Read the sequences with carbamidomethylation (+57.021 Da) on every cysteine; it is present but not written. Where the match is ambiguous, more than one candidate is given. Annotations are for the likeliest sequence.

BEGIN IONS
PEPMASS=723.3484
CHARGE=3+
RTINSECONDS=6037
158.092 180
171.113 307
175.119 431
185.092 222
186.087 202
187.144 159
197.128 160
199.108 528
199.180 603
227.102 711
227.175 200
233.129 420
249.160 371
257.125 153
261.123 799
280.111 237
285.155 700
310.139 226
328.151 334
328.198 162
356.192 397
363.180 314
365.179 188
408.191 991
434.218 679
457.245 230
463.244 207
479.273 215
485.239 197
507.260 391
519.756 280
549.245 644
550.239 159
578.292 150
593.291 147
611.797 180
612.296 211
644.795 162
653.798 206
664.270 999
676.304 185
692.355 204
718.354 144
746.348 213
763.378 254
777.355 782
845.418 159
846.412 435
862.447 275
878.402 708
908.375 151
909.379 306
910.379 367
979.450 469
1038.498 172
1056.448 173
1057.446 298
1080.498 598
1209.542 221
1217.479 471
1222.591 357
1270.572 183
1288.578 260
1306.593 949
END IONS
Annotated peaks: 158.092 y1-NH3, 171.113 b2, 175.119 y1, 186.087 int. AN, 197.128 int. VP, 199.108 int. PE-CO, 227.102 int. PE, 233.129 int. PY-CO, 257.125 int. ANA, 261.123 int. PY, 285.155 b3, 310.139 int. PET-H2O, 328.151 int. PET, 328.198 a4, 356.192 b4, 408.191 int. PYF, 434.218 y3, 507.260 int. PYFV, 549.245 y4, 644.795 y11-H2O(2+), 653.798 y11(2+), 664.270 y5, 746.348 b7-NH3, 763.378 b7, 777.355 y6, 845.418 b8-NH3, 862.447 b8, 878.402 y7, 979.450 y8, 1080.498 y9, 1209.542 y10, 1288.578 y11-H2O, 1306.593 y11
Proposed peptides: {"VANAPYFVPETTTLDDQMR": 0.99}
Elemental formula: C95H146N24O32S | Bond coverage: 14 of 18 | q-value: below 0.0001 | Source protein: CBS domain protein (SPO1631, Q5LSY3) | Protein's organism: Ruegeria pomeroyi | Measured neutral mass: 2167.023 Da | Residues whose order the peaks leave open: V1-A2, P5-F7, Q17-M18

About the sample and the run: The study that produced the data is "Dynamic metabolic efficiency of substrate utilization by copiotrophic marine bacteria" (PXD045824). The study's record names Alteromonas macleodii and Ruegeria pomeroyi DSS-3. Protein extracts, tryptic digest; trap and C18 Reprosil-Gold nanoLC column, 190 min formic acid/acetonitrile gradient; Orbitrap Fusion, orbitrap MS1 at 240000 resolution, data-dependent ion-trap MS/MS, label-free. Recorded for this sample: strain: DSS-3; material: cells; medium: acetate. Protein digestion was performed with trypsin. The instrument in this experiment was Orbitrap Fusion.